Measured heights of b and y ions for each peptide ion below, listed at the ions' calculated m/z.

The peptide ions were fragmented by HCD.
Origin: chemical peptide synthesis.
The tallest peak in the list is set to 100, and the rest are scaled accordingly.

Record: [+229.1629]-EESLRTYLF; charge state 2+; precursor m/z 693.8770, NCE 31
m/z=166.086, i=8, ion=y1
m/z=279.170, i=16, ion=y2
m/z=359.213, i=21, ion=b1
m/z=422.740, i=40, ion=b5^2
m/z=473.264, i=15, ion=b6^2
m/z=488.255, i=26, ion=b2
m/z=554.795, i=41, ion=b7^2
m/z=575.287, i=17, ion=b3
m/z=611.337, i=100, ion=b8^2
m/z=688.371, i=21, ion=b4
m/z=699.382, i=3, ion=y5
m/z=812.466, i=5, ion=y6
m/z=844.473, i=4, ion=b5
m/z=899.499, i=31, ion=y7
m/z=1028.541, i=38, ion=y8
m/z=1108.584, i=4, ion=b7

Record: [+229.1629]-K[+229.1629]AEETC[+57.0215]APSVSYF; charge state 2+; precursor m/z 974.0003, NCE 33
m/z=166.086, i=2, ion=y1
m/z=329.150, i=10, ion=y2
m/z=416.182, i=1, ion=y3
m/z=587.428, i=8, ion=b1
m/z=589.318, i=54, ion=b6^2
m/z=624.837, i=100, ion=b7^2
m/z=658.465, i=3, ion=b2
m/z=673.363, i=13, ion=b8^2
m/z=699.335, i=10, ion=y6
m/z=716.879, i=60, ion=b9^2
m/z=766.413, i=15, ion=b10^2
m/z=770.372, i=2, ion=y7
m/z=787.508, i=6, ion=b3
m/z=809.929, i=20, ion=b11^2
m/z=891.461, i=2, ion=b12^2
m/z=916.550, i=8, ion=b4
m/z=1017.598, i=7, ion=b5
m/z=1177.629, i=15, ion=b6
m/z=1248.666, i=27, ion=b7
m/z=1432.751, i=3, ion=b9
m/z=1531.819, i=1, ion=b10

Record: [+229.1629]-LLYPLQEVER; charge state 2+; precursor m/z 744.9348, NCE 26
m/z=343.254, i=100, ion=b1
m/z=456.338, i=50, ion=b2
m/z=619.402, i=100, ion=b3
m/z=870.468, i=100, ion=y7
m/z=1033.531, i=50, ion=y8
m/z=1146.615, i=50, ion=y9

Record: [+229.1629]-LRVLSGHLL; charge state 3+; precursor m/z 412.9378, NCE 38
m/z=132.102, i=8, ion=y1
m/z=245.186, i=8, ion=y2
m/z=250.181, i=11, ion=b2^2
m/z=299.716, i=2, ion=b3^2
m/z=343.254, i=7, ion=b1
m/z=356.258, i=2, ion=b4^2
m/z=382.245, i=1, ion=y3
m/z=399.774, i=14, ion=b5^2
m/z=428.284, i=100, ion=b6^2
m/z=496.814, i=39, ion=b7^2
m/z=499.355, i=3, ion=b2
m/z=711.508, i=2, ion=b4
m/z=798.540, i=4, ion=b5
m/z=855.561, i=39, ion=b6

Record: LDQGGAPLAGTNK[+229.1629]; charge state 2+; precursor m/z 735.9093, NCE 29
m/z=229.118, i=2, ion=b2
m/z=357.177, i=4, ion=b3
m/z=376.276, i=4, ion=y1
m/z=414.198, i=3, ion=b4
m/z=465.285, i=30, ion=y7^2
m/z=471.220, i=2, ion=b5
m/z=490.319, i=6, ion=y2
m/z=500.803, i=4, ion=y8^2
m/z=542.257, i=12, ion=b6
m/z=591.366, i=4, ion=y3
m/z=621.854, i=3, ion=y11^2
m/z=648.388, i=31, ion=y4
m/z=719.425, i=26, ion=y5
m/z=752.394, i=3, ion=b8
m/z=823.431, i=2, ion=b9
m/z=832.509, i=5, ion=y6
m/z=929.562, i=100, ion=y7
m/z=1000.599, i=5, ion=y8
m/z=1057.620, i=5, ion=y9
m/z=1114.642, i=9, ion=y10